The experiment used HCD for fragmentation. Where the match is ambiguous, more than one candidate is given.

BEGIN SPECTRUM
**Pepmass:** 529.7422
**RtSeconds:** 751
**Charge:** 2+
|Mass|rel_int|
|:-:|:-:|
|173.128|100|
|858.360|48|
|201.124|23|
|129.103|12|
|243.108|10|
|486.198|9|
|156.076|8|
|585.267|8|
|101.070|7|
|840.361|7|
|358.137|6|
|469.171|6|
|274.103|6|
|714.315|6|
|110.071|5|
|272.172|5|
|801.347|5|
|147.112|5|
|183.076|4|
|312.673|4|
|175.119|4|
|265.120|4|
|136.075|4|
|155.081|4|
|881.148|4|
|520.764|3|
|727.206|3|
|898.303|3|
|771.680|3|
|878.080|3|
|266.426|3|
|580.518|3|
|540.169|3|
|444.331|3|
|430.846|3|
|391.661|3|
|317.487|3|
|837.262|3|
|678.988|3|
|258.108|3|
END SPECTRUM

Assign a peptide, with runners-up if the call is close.
1. TVGSEVQDSH 99%

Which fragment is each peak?
| m/z | ion |
|---|---|
| 173.128 | a2 |
| 858.360 | y8 |
| 201.124 | b2 |
| 243.108 | y2 |
| 486.198 | y4 |
| 156.076 | y1 |
| 585.267 | y5 |
| 101.070 | Imm-Q |
| 840.361 | y8-H2O |
| 358.137 | y3 |
| 469.171 | y4-NH3 |
| 274.103 | internal GSE |
| 714.315 | y6 |
| 110.071 | Imm-H |
| 801.347 | y7 |

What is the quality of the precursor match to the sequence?
The error is +2.1 ppm relative to the theoretical m/z of 529.7411.

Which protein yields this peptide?
Alpha-mannosidase 2x (MAN2A2, P49641), residues 994 to 1003.

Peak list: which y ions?
y1, y2, y3, y4, y5, y6, y7 and y8.